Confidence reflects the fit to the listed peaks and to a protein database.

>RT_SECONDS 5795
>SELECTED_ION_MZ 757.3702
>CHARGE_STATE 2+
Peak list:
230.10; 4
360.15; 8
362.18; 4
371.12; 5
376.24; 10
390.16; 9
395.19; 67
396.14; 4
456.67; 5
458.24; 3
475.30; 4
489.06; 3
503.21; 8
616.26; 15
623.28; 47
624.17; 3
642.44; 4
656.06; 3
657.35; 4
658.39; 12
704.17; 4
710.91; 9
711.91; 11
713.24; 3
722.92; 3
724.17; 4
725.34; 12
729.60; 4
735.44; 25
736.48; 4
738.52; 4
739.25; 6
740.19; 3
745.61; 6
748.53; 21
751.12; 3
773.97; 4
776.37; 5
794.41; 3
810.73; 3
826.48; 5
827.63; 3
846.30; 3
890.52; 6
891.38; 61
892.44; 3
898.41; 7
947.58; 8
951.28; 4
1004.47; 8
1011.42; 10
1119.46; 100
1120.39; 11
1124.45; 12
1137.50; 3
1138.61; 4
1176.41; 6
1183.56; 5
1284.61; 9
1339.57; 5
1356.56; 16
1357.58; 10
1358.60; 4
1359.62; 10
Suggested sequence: (tmt)-C(cam)LIC(cam)DIDGYR
Probability: 99%
Modifications: a TMT 6/10/11-plex tag on the N-terminus, carbamidomethylation on C1 and carbamidomethylation on C4
Chemical formula: C61[13C]4H105N16[15N]O20S2
Error: -0.6 ppm
Intensity explained: 61%
Bond coverage: 9 of 9
Protein match: Collagen alpha-1(IV) chain (COL4A1, P02462)
Residues: 467-476
Taxon: Homo sapiens
Neutral mass: 1512.726 Da
Specificity: one end was not made by the enzyme
Residues the ladder does not order: none
Ions assigned: 1119.46: b7, 395.19: y3, 891.38: b5, 623.28: y5, 748.53: prec-H2O++, 616.26: b3, 1124.45: y9, 1120.39: b7 iso1, 1011.42: y8, 390.16: b1, 503.21: b2, 1004.47: b6, 898.41: y7, 1176.41: b8, 776.37: b4, 1339.57: b9, 362.18: a1, 475.30: a2, 396.14: y3 iso1, 892.44: b5 iso1, 624.17: y5 iso1

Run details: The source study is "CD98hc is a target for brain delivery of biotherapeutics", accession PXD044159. Species: Homo sapiens. Cleaved with trypsin. The mass spectrometer used was Orbitrap Fusion, with CID as the fragmentation method. Fragment tolerance: 0.5 m/z.